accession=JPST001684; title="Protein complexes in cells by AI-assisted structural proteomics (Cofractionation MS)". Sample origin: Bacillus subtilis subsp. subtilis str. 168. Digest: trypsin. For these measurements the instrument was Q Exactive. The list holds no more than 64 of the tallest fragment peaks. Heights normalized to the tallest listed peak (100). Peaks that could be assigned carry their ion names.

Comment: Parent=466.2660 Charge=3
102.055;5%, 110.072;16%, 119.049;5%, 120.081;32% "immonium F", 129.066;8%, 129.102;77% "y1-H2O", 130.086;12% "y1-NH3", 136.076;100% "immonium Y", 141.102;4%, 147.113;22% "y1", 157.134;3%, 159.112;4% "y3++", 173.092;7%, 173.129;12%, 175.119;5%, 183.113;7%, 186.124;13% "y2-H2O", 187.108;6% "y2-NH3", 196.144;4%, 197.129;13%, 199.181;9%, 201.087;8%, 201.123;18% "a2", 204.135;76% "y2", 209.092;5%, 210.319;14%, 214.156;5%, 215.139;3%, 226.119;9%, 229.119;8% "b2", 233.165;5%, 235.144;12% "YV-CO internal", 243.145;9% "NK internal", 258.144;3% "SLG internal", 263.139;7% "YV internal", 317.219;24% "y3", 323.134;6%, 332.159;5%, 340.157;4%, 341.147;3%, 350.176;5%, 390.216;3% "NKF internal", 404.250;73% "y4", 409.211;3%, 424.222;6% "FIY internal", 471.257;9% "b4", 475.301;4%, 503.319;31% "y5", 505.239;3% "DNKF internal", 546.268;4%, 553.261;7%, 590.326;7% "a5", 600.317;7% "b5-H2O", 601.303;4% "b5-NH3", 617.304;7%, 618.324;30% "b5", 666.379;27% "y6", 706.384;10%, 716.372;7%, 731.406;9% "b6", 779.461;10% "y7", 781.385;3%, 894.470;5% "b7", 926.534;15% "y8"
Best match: LDNKFIYVSLGK
Posterior probability: 0.99
Other contenders: n/a
PTMs: none; Theoretical neutral mass: 1395.7762 Da; Mass error: -0.0 ppm; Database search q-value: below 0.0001; From protein: Transcription termination/antitermination protein NusA (nusA, P32727); Taxon: Bacillus subtilis; Neutral mass: 1395.776 Da; Order taken from the database: L1-D2, N3-K4